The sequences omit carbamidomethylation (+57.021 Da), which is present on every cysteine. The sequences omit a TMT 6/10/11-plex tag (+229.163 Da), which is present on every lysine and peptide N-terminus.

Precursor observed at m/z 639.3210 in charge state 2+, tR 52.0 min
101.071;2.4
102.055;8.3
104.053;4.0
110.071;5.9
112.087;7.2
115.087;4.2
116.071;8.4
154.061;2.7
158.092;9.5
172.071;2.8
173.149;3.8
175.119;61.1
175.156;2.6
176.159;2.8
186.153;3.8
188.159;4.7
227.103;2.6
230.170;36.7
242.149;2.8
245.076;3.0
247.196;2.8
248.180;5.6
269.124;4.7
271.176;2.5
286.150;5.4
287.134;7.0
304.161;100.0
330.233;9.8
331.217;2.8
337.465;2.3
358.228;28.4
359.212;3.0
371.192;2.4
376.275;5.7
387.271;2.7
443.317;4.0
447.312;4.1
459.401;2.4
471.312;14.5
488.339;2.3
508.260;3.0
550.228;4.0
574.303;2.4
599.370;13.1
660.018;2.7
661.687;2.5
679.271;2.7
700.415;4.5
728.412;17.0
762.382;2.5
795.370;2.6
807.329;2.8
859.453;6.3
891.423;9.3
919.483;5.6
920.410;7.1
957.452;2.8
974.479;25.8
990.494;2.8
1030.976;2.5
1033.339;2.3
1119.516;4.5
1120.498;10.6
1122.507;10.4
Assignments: 175.119: y1 +R, 304.161: y2 +E, 550.228: y4 +MD, 679.271: y5 +E, 807.329: y6 +Q, 920.410: y7 +L, 358.228: b1 +Q, 471.312: b2 +L, 599.370: b3 +Q, 728.412: b4 +E, 859.453: b5 +M, 974.479: b6 +D, 158.092: y1-NH3, 286.150: y2-H2O, 287.134: y2-NH3, 957.452: b6-NH3, 330.233: a1, 443.317: a2, 700.415: a4, 242.149: int LQ, 245.076: int DE, 371.192: int LQE, 101.071: immonium Q, 102.055: immonium E, 104.053: immonium M, 112.087: immonium R-NH3, 230.170: cleaved tag
Possible identities: {"QLQEMDER": "99%"}
Chemical formula: C49[13C]4H89N14[15N]O19S
Calculated monoisotopic mass: 1276.6284 Da
Precursor mass error: -0.8 ppm
Share of listed intensity explained: 73%
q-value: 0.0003
Protein match: Formin-binding protein 1-like (Fnbp1l, Q8K012)
Protein positions: 214-221
Observed mass: 1276.627 Da
Likely interfering peptide: EGSASTEVLR [z=2] - 387.271: y3, 574.303: b4, 762.382: b6, 891.423: b7, 919.483: y9, 990.494: b8

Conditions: Derived from Mus musculus. Conditions of this sample: material: primary lung fibroblasts; tmt channels: control, hypoosmotic, hyperosmotic, low temperature, high temperature (duplicates) mixed in one run. The proteins were cleaved with trypsin. These are HCD spectra acquired on Q Exactive.